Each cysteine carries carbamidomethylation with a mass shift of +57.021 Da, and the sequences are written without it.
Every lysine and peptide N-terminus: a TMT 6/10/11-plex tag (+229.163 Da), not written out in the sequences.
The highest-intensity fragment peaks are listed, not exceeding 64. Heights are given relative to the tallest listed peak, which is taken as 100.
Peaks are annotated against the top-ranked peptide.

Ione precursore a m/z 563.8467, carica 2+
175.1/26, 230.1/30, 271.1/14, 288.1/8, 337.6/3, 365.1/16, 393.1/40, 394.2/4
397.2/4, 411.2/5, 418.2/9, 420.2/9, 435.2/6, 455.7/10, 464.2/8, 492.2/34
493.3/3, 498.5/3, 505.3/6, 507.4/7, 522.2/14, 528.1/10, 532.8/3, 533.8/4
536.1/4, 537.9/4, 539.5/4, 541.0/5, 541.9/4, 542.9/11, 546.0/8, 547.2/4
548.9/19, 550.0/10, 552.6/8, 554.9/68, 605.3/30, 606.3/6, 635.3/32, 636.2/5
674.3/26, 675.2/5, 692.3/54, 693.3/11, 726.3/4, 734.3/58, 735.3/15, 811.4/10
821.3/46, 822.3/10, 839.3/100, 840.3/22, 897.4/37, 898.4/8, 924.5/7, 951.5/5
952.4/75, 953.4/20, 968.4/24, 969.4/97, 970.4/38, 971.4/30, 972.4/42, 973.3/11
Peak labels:
175.1 y1
271.1 y2-NH3
288.1 y2
365.1 a1
393.1 b1
394.2 b1 13C
418.2 y3-NH3
435.2 y3
464.2 a2
492.2 b2
493.3 b2 13C
522.2 y4
554.9 precursor-H2O^2+
605.3 b3
606.3 b3 13C
635.3 y5
636.2 y5 13C
674.3 b4-H2O
675.2 b4-H2O 13C
692.3 b4
693.3 b4 13C
734.3 y6
735.3 y6 13C
811.4 a5
821.3 b5-H2O
822.3 b5-H2O 13C
839.3 b5
840.3 b5 13C
924.5 a6
952.4 b6
953.4 b6 13C
Putative peptide: YVLSFLR 99%
Modified residues: only the fixed ones
Precursor mass error: +3.5 ppm
Bonds covered: 6 of 6
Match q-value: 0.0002
Residues the ladder does not order: none

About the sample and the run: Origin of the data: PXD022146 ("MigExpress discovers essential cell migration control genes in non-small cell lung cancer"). The origin of the sample is Homo sapiens. Recorded for this sample: material: cultured cells (cell lysate); medium: RPMI with 10% FBS. Enzyme: trypsin. The instrument in this experiment was Orbitrap Fusion Lumos; ions were fragmented by CID. Fragment masses are of low resolution, good to about 0.5 m/z.